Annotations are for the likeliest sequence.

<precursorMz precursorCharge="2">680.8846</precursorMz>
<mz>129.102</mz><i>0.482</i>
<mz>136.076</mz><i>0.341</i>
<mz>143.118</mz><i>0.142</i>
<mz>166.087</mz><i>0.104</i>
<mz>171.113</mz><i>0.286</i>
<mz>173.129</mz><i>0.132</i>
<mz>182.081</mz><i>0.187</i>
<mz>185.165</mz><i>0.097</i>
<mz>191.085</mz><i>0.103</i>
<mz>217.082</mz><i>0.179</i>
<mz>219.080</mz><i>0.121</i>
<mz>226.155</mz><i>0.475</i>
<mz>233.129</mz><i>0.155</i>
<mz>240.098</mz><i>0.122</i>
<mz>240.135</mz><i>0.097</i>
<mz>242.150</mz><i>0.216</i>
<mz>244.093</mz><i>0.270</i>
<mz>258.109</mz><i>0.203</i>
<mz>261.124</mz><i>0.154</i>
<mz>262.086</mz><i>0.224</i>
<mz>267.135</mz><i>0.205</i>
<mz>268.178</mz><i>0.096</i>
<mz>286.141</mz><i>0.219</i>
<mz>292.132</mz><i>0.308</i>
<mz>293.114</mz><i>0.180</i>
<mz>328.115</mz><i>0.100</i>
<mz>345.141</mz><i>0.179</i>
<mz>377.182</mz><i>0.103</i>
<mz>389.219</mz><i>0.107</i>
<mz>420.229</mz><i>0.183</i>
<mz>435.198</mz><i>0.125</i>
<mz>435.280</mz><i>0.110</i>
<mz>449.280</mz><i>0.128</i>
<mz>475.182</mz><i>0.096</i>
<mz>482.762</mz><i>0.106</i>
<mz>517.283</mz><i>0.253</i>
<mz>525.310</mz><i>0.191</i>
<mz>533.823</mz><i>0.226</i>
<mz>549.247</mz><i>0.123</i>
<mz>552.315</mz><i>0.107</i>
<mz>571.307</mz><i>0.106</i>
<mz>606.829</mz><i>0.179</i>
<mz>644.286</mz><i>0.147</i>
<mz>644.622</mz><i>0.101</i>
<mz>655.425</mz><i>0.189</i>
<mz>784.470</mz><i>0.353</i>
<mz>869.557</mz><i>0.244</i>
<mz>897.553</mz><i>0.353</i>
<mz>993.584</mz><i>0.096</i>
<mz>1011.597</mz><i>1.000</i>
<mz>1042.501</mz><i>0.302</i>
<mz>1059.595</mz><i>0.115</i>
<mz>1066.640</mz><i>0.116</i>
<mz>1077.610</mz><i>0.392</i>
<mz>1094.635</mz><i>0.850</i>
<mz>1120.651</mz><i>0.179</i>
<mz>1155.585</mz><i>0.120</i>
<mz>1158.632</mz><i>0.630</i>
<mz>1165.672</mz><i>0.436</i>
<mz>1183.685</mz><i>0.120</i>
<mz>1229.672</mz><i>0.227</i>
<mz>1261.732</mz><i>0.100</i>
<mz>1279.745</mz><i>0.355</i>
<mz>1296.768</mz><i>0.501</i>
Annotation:
268.178 b2-NH3
449.280 b7²⁺
571.307 b9-NH3²⁺
606.829 b10-NH3²⁺
655.425 b5
784.470 b6
869.557 a7
897.553 b7
993.584 b8-H2O
1011.597 b8
1094.635 b9-CH4SO
1158.632 b9
1165.672 b10-CH4SO
1229.672 b10
Peptide candidates:
  KRKLEELNM[Oxidation]AL (0.99)
PTMs: oxidation on M9; Chemical formula: C58H105N17O18S; Precursor error: +0.2 ppm; Share of listed intensity explained: 34%; Bond coverage: 6 of 10; From protein: DNA-directed RNA polymerase RpoA/D/Rpb3-type domain-containing protein (rpb-3, Q93338); Protein positions: 261-271; Organism: Caenorhabditis elegans; Neutral mass: 1359.755 Da; Order not fixed by the main ion series: K1-E5

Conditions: Sample source (organism): Caenorhabditis elegans. The digesting enzyme was chymotrypsin.